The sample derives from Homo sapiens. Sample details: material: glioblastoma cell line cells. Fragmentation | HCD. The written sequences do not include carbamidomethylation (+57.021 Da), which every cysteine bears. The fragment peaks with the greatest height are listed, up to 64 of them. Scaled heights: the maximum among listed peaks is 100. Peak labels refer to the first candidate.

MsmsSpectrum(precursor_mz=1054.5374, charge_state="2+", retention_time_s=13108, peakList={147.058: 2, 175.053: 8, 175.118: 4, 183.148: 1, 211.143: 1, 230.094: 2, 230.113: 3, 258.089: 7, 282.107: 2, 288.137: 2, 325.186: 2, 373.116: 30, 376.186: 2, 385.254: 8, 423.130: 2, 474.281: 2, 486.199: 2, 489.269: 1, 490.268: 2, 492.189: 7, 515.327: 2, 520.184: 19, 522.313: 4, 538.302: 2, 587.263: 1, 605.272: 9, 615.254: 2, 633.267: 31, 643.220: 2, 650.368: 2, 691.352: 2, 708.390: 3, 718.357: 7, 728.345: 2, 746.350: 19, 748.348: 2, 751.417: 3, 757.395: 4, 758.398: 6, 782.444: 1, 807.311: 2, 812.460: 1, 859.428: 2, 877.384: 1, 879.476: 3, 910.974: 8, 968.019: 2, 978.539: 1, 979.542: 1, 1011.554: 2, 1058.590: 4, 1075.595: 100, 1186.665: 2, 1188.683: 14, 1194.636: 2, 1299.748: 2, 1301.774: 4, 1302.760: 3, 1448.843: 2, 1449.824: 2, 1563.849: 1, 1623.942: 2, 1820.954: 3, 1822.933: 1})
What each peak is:
175.118	y1
385.254	y3
522.313	y4
650.368	y5
751.417	y6
879.476	y7
978.539	y8
1075.595	y9
538.302	y9^2
1188.683	y10
1301.774	y11
1448.843	y12
1563.849	y13
1820.954	y15
910.974	y15^2
175.053	b1
288.137	b2
807.311	b6
147.058	a1
183.148	int(IP-CO)
211.143	int(IP)
230.094	int(PC-CO)
230.113	int(QT)
258.089	int(PC)
325.186	int(PVQ)
373.116	int(PCD)
376.186	int(DFL)
423.130	int(CDF)
486.199	int(IPCD)
489.269	int(DFLI)
520.184	int(PCDF)
633.267	int(PCDFL)
691.352	int(PVQTQH)
746.350	int(PCDFLI)
979.542	y8 13C
ID: [Carbamyl]-MIPCDFLIPVQTQHPIR (confidence 99%)
Modifications: carbamylation on the N-terminus
Chemical formula: C94H150N26O25S2
Precursor mass error: -5.0 ppm
From protein: Glucose-6-phosphate isomerase (GPI, P06744)
Protein's organism: Homo sapiens
Measured neutral mass: 2107.060 Da
Residues the ladder does not order: P3-C4, P15-I16